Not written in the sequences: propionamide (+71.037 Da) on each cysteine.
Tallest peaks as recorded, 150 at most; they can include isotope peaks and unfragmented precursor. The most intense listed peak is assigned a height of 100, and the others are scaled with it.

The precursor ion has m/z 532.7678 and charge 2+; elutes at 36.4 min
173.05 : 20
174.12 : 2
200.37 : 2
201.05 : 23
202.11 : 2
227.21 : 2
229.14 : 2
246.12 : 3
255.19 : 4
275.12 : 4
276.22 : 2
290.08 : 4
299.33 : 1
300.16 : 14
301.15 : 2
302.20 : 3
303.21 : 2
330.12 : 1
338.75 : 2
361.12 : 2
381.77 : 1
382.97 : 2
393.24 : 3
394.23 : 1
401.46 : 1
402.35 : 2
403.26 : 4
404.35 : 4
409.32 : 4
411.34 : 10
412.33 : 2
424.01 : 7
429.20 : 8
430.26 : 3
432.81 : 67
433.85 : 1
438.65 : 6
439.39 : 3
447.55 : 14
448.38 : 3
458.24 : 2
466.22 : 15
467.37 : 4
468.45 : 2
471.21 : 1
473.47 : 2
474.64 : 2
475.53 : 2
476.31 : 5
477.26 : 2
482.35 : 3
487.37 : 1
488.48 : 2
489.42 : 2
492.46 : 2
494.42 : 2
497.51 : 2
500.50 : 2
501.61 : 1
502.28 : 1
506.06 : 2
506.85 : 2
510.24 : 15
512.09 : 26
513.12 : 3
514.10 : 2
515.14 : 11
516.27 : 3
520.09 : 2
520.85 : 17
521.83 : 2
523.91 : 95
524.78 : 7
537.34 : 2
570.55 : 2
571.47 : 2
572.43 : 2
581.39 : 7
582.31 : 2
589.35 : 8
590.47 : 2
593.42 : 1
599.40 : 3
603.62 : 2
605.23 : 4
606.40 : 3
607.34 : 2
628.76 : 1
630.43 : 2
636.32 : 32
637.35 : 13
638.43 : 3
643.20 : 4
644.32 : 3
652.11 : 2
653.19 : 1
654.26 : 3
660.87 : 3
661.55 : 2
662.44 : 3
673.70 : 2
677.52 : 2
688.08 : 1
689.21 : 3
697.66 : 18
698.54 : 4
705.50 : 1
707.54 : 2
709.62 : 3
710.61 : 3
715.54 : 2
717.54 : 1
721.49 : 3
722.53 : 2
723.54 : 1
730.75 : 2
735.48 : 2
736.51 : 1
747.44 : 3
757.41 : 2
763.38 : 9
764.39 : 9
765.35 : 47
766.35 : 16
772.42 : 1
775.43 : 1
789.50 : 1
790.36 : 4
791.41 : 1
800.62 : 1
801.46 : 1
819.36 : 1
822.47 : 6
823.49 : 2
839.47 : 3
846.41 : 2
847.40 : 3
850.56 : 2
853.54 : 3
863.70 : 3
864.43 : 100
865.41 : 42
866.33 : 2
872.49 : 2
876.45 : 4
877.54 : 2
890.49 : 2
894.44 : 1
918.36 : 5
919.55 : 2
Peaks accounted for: 275.12 y3, 636.32 y6, 765.35 y7, 864.43 y8, 432.81 y8^2+, 201.05 b2, 300.16 b3, 429.20 b4, 790.36 b7, 918.36 b9, 846.41 y8-H2O, 411.34 b4-H2O, 173.05 a2, 523.91 p-H2O^2+, 412.33 b4-H2O iso1, 430.26 b4 iso1, 637.35 y6 iso1, 766.35 y7 iso1, 791.41 b7 iso1, 865.41 y8 iso1, 919.55 b9 iso1
Peptide call: SLVETMEGAK
Match probability: 0.99
Modified residues: none
Calculated monoisotopic mass: 1063.5220 Da
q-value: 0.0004
Order taken from the database: S1-L2, T5-E7, G8-A9

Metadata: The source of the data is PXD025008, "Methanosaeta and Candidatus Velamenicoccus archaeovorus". Experimental condition: run type: fraction series; organism: Methanosaeta and Candidatus Velamenicoccus archaeovorus (enrichment culture); material: cells; medium: methanogenic medium with limonene as carbon source; extract: 10 000 S pellet (10kS cells); fraction: gel slice 02. The protein sample was treated with trypsin for digestion. Spectra were recorded on LTQ Orbitrap Velos using CID fragmentation. Fragment tolerance: 0.5 m/z.